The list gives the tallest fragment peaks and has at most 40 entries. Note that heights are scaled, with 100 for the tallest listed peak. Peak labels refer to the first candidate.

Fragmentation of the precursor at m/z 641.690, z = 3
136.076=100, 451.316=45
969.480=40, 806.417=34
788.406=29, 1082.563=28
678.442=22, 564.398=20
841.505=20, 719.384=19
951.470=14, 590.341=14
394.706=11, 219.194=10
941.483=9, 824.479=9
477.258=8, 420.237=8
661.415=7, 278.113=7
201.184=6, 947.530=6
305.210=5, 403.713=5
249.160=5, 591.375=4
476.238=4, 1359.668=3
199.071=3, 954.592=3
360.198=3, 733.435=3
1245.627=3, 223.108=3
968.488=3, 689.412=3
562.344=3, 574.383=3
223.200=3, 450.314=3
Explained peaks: 451.32: y1, 564.40: y2, 678.44: y3, 841.51: y4, 954.59: y5, 420.24: b1, 477.26: b2, 590.34: b3, 719.38: b4, 806.42: b5, 969.48: b6, 1082.56: b7, 1245.63: b8, 1359.67: b9, 661.42: y3-17, 824.48: y4-17, 788.41: b5-18, 951.47: b6-18, 562.34: a3, 941.48: a6, 278.11: int. YN, 136.08: Y immonium, 305.21: intact tag
Leading candidate: [iTRAQ8plex]-N[Deamidated]GLESYLYNLK[iTRAQ8plex] (99%)
Formula: C74[13C]14H139N19[15N]2O26
Calculated monoisotopic mass: 1922.0611 Da
Matched intensity: 85%
Backbone bonds with an ion: 10 of 10
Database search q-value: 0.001
Source protein: BiP (Q41074)
Measured neutral mass: 1922.048 Da
Order not shown by the fragments: none

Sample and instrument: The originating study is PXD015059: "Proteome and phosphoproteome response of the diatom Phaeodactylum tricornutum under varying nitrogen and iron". Taxon: Phaeodactylum tricornutum. Sample conditions: material: cells. Peptides were generated by digestion with trypsin. The instrument was LTQ Orbitrap Velos.